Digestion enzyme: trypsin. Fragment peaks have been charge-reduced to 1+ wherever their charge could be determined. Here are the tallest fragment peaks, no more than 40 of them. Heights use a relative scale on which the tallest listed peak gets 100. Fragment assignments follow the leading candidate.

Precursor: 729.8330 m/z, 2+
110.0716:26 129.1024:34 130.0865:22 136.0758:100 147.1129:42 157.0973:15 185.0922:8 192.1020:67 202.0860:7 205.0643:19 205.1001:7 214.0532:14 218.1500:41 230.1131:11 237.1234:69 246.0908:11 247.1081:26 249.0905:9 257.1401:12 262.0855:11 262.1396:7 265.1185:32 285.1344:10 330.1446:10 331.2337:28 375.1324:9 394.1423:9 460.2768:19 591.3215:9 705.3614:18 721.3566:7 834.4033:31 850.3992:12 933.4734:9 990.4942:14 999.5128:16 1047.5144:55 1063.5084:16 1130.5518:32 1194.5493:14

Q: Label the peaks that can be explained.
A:
147.1129 y1
218.1500 y2
331.2337 y3
460.2768 y4
591.3215 y5
705.3614 y6
834.4033 y7
933.4734 y8
990.4942 y9
1047.5144 y10
1194.5493 y11
265.1185 b2
129.1024 y1-H2O
130.0865 y1-NH3
1130.5518 y11-CH4SO
247.1081 b2-H2O
394.1423 b3-H2O
237.1234 a2
157.0973 int GV
205.0643 int M[Oxidation]G
246.0908 int NM
249.0905 int TM[Oxidation]
262.0855 int M[Oxidation]GG
375.1324 int ENM
136.0758 imm(Y)

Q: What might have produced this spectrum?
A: YTM[Oxidation]GGVENMELAK
Probability correct: 99%

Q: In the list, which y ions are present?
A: y1, y2, y3, y4, y5, y6, y7, y8, y9, y10 and y11.

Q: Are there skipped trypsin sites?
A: No, none.

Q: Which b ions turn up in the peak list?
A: b2.

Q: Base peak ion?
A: At m/z 136.0758: imm(Y), corresponding to the immonium ion of tyrosine.